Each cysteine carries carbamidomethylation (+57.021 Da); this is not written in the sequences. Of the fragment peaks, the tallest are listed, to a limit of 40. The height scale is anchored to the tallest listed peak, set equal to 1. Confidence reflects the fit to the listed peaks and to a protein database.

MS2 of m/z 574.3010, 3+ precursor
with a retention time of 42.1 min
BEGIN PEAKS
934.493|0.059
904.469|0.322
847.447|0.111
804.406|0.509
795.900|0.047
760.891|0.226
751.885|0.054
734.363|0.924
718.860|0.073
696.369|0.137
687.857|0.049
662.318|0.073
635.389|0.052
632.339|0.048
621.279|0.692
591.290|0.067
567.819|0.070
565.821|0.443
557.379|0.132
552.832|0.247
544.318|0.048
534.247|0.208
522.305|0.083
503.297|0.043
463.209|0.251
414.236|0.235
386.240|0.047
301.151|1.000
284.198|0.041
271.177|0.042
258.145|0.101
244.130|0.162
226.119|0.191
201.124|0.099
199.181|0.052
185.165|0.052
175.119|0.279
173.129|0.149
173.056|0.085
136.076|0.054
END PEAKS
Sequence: LSEQEERDVLAYIR
Est. probability: 0.99
Modifications: none
Elemental formula: C74H121N21O26
Precursor mass error: +1.2 ppm
Explained intensity: 27%
Cleavages seen: 9 of 13
Organism: Candidatus Nitrospira
Stretches of unproven order: R7-V9, A11-I13
Assignments: {"136.076": "Y immonium", "173.129": "a2", "175.119": "y1", "201.124": "b2", "271.177": "y2-NH3", "284.198": "int VLA", "503.297": "y8++", "522.305": "y4", "567.819": "y9++", "591.290": "b10-H2O++", "632.339": "y10++", "635.389": "y5", "687.857": "y11-NH3++", "696.369": "y11++", "751.885": "y12-H2O++", "760.891": "y12++", "795.900": "y13-NH3++", "804.406": "y13++"}

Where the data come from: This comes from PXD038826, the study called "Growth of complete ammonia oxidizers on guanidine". The sample comes from Candidatus Nitrospira inopinata. Digestion was done with trypsin. Spectra were recorded on Q Exactive HF using HCD fragmentation.